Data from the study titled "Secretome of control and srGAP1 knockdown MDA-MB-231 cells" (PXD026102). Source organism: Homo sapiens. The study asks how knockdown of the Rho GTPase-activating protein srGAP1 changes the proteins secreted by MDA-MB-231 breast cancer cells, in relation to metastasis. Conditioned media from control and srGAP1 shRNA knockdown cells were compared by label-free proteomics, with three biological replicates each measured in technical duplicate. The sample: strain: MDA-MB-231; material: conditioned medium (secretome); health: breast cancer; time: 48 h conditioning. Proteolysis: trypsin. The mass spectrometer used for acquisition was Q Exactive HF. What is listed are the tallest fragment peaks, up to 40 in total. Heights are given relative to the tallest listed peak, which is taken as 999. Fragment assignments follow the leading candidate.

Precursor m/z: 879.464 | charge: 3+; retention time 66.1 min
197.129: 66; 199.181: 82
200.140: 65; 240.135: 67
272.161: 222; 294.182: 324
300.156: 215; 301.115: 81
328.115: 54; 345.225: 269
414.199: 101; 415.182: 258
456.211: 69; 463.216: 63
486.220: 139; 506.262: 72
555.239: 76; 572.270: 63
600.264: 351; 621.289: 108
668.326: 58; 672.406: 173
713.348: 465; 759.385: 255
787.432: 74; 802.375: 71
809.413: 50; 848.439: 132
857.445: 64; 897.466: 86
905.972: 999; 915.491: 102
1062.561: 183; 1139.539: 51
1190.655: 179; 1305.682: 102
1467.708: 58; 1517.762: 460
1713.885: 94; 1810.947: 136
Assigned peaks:
| m/z | ion |
|---|---|
| 197.129 | int PV |
| 272.161 | a2 |
| 294.182 | int PPV |
| 300.156 | b2 |
| 301.115 | int DAN |
| 328.115 | int PDD |
| 345.225 | y3 |
| 414.199 | int DANL |
| 415.182 | b3 |
| 456.211 | int PDDK |
| 486.220 | b4 |
| 506.262 | int PPVPD |
| 572.270 | a5 |
| 600.264 | b5 |
| 621.289 | int PPVPDD |
| 672.406 | y6 |
| 713.348 | b6 |
| 759.385 | y13^2 |
| 787.432 | y7 |
| 809.413 | b7-NH3 |
| 848.439 | y15-H2O^2 |
| 857.445 | y15^2 |
| 905.972 | y16^2 |
| 915.491 | y8 |
| 1062.561 | y9 |
| 1190.655 | y10 |
| 1305.682 | y11 |
| 1517.762 | y13 |
| 1713.885 | y15 |
| 1810.947 | y16 |
Top hit: [Carbamidomethyl]-IEDANLIPPVPDDKFQDLVDAVR [more likely than not]
Neutral mass: 2635.370 Da